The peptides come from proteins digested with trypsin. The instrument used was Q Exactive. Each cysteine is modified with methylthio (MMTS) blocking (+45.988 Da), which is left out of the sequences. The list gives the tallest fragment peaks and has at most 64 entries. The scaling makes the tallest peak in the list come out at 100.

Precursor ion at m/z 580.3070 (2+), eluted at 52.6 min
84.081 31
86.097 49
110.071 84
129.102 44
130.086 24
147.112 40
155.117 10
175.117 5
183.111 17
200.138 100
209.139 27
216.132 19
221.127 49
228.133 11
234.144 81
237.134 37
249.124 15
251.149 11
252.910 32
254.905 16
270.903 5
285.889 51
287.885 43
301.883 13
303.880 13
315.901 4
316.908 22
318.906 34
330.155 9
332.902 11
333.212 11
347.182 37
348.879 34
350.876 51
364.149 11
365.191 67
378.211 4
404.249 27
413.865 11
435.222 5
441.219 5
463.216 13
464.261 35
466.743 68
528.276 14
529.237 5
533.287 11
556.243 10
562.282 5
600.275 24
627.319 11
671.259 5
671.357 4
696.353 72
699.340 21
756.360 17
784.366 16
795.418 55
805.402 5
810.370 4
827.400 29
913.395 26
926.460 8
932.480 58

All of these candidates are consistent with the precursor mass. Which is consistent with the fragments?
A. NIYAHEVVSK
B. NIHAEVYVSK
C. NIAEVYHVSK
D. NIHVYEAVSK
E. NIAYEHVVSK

NIHVYEAVSK, choice D. Matched ions (b and y): 8 for A, 10 for B, 8 for C, 16 for D and 8 for E.

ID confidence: almost certain
Matched peaks: 84.081 [Imm-K-NH3], 86.097 [Imm-L/I], 110.071 [Imm-H], 129.102 [y1-H2O], 130.086 [y1-NH3], 147.112 [y1], 200.138 [a2], 209.139 [internal HV-CO], 216.132 [y2-H2O], 228.133 [b2], 234.144 [y2], 237.134 [internal HV], 251.149 [internal IH], 333.212 [y3], 347.182 [b3-H2O], 364.149 [internal YEA], 365.191 [b3], 404.249 [y4], 463.216 [internal VYEA], 464.261 [b4], 466.743 [y8++], 529.237 [internal HVYE], 533.287 [y5], 627.319 [b5], 696.353 [y6], 756.360 [b6], 795.418 [y7], 810.370 [b7-NH3], 827.400 [b7], 926.460 [b8], 932.480 [y8]